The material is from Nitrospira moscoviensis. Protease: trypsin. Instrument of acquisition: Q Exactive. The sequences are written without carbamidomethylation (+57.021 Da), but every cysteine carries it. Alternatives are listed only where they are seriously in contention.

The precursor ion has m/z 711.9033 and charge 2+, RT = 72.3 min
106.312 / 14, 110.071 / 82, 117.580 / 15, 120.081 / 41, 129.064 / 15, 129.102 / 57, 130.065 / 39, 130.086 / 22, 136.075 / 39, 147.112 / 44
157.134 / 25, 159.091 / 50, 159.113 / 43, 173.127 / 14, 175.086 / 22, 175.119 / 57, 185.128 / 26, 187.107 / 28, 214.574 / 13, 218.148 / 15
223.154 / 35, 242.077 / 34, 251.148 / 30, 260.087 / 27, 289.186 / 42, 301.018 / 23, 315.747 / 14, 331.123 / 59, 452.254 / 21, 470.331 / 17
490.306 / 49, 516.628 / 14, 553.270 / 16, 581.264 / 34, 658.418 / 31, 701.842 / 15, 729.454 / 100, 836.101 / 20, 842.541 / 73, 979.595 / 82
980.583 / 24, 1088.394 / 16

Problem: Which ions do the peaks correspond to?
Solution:
175.119 → y1 +R
658.418 → y6
729.454 → y7 +A
842.541 → y8 +L
979.595 → y9 +H
490.306 → y9^2+
260.087 → b3 +GSD
331.123 → b4 +A
581.264 → b6 +LH
242.077 → b3-H2O
553.270 → a6
157.134 → internal AL-CO
185.128 → internal AL
223.154 → internal LH-CO
251.148 → internal LH
110.071 → immonium H

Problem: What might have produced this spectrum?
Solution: GSDALHLASALVLR (near certain)

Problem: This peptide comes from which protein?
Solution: Toxin-antitoxin system, toxin component, PIN family (NITMOv2_1542, A0A0K2GBK9), residues 99 to 112.

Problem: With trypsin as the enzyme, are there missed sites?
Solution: None.

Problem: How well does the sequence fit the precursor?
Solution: Taking 711.9068 as the calculated m/z, the error equals -4.9 ppm.